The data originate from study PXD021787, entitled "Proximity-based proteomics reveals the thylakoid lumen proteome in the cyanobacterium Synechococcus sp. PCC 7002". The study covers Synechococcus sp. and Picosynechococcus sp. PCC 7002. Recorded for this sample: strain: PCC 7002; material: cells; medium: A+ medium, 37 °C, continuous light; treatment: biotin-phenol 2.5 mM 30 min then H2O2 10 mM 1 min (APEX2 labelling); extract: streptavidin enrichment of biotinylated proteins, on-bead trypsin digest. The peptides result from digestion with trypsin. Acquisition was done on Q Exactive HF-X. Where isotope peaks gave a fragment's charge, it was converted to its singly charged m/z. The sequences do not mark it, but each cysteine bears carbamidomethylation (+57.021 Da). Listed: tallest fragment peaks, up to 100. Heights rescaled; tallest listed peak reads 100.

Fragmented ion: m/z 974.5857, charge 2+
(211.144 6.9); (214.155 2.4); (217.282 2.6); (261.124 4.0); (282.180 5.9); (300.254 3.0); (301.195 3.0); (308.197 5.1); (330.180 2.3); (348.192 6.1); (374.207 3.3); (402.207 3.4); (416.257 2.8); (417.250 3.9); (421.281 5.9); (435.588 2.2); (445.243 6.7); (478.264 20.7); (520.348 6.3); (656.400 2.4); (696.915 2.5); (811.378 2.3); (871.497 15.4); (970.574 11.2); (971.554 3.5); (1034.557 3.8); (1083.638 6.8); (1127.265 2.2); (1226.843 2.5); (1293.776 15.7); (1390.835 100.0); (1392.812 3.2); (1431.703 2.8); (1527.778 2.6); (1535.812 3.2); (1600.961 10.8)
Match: AIYPLPPLIVGASPAILSR
Est. probability: 90%
Share of listed intensity explained: 76% | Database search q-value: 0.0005 | Source protein: UPF0284 protein SYNPCC7002_A1742 (SYNPCC7002_A1742, B1XPL7) | Measured neutral mass: 1947.157 Da
Annotated peaks:
656.40,y6+
871.50,y9+ +GAS
970.57,y10+ +V
1083.64,y11+ +I
1293.78,y13+ +PL
1390.84,y14+ +P
1600.96,y16+ +PL
348.19,b3+ +AIY
445.24,b4+ +P
330.18,b3-H2O+
417.25,a4+
211.14,int(PL)
261.12,int(YP)
282.18,int(PAI)
308.20,int(PLP)
374.21,int(IYP)
421.28,int(LPPL)
520.35,int(PPLIV)